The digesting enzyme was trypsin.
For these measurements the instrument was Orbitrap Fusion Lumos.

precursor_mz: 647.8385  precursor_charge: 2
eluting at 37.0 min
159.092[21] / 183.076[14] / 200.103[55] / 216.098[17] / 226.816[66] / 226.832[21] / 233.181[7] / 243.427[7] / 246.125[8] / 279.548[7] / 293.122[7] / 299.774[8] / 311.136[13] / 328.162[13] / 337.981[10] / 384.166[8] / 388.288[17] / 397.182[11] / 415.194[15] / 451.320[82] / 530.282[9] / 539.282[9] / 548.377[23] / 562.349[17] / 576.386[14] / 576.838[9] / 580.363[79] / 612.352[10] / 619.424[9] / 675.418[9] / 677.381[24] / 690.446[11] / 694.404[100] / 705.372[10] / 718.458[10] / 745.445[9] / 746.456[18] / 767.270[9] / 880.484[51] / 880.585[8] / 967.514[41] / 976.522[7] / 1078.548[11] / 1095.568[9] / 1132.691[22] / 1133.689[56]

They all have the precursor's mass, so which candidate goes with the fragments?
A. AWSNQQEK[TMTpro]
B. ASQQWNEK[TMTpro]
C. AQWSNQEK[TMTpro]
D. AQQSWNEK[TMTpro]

Answer D: AQQSWNEK[TMTpro].

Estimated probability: 0.99
Peak assignments:
451.320: y1
580.363: y2
694.404: y3
880.484: y4
967.514: y5
1095.568: y6
200.103: b2
328.162: b3
415.194: b4
562.349: y2-H2O
677.381: y3-NH3
1078.548: y6-NH3
539.282: y6-H2O++
183.076: b2-NH3
311.136: b3-NH3
397.182: b4-H2O
216.098: internal-QS
159.092: immonium W